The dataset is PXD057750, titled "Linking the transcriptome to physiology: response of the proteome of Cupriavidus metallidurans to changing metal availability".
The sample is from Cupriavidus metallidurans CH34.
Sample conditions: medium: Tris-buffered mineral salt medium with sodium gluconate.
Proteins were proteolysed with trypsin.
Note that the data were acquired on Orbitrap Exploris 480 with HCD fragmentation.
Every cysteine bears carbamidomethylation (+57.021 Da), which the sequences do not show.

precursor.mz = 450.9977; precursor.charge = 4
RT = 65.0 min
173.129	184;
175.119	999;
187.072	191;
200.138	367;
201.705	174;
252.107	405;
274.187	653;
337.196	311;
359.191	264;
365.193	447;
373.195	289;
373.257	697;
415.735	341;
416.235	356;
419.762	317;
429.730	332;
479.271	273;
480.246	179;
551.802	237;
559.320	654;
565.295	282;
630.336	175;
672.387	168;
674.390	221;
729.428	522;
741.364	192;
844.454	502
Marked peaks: 175.12 is y1, 274.19 is y2, 373.26 is y3, 559.32 is y5, 729.43 is y7, 844.45 is y8, 365.19 is b4, 429.73 is b9^2, 479.27 is b10^2, 565.30 is b12^2, 200.14 is a3, 337.20 is a4, 187.07 is int GE
Likeliest peptide: LGGHLVSGHVDGLGEVVR
P(correct): 0.99
Not ruled out: none
Modifications: none | Calculated monoisotopic mass: 1799.9642 Da | Mass error: -1.4 ppm | Matched intensity: 64% | Bond coverage: 9 of 17 | Source protein: Riboflavin synthase (ribC, Q1LJW4) | Position in protein: 95-112 | Organism: Cupriavidus metallidurans | Observed mass: 1799.962 Da | Order not fixed by the main ion series: L1-H4, L5-H9, G14-E15